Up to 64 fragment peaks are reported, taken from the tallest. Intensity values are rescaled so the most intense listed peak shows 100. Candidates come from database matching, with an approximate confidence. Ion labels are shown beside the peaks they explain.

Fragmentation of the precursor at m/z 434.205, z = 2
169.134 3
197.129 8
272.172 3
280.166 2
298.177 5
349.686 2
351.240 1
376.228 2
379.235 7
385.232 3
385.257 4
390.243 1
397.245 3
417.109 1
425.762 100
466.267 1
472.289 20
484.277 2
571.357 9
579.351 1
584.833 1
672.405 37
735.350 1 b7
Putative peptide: AAQMYGIN (0.50); or other (0.50)

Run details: Taxonomy: Staphylococcus aureus. Sample conditions: strain: USA300 JE2; material: cells; medium: tryptic soy agar with 100 mM MgCl2; time: 24 h growth; extract: streptavidin enrichment of probe-labelled proteins. Digestion protease: trypsin. Data were collected with CID fragmentation on LTQ Orbitrap.